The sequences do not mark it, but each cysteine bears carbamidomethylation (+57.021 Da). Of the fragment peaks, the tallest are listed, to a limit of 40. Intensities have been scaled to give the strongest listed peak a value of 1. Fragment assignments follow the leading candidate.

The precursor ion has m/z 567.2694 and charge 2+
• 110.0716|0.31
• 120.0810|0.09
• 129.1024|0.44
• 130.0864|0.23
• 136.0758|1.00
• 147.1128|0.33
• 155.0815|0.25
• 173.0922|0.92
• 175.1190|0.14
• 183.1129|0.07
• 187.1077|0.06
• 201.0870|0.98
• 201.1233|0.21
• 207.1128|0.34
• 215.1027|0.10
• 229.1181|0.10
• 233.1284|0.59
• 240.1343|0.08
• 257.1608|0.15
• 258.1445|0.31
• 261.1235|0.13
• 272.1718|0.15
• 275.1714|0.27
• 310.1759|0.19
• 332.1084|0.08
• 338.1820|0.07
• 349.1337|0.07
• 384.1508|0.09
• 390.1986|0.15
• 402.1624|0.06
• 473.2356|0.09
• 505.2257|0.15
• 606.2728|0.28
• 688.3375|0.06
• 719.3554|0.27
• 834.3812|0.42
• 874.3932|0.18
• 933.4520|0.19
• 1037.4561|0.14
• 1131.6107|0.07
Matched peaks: y1 +K (147.1128); y2 +Q (275.1714); y3 +D (390.1986); y4 +D (505.2257); y5 +T (606.2728); y6 +L (719.3554); y7 +D (834.3812); y8 +V (933.4520); b2 +AE (201.0870); y1-18 (129.1024); y1-17 (130.0864); y2-18 (257.1608); y2-17 (258.1445); a2 (173.0922); internal VD-28 (187.1077); internal EV-28 (201.1233); internal VD (215.1027); internal EV (229.1181); internal TDD (332.1084)
Likeliest peptide: AEVDLTDDQK [very high, 99%]
Calculated mass: 1132.5248 Da; Matched intensity: 58%; Bond coverage: 8 of 9; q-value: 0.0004; Measured neutral mass: 1132.524 Da; Stretches of unproven order: A1-E2

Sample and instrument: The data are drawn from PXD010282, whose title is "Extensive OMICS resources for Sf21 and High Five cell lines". Organisms in this study: Spodoptera frugiperda and Trichoplusia ni. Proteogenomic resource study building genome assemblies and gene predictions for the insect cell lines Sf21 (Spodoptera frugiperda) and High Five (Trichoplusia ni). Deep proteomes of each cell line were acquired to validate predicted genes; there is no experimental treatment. Sample details: strain: Sf21; material: cells; extract: tryptic peptides, high pH reversed-phase prefractionated; method: MaxQuant Andromeda peak list, HCD FTMS. The sample was digested using trypsin. Fragment peaks have been charge-reduced to 1+ wherever their charge could be determined.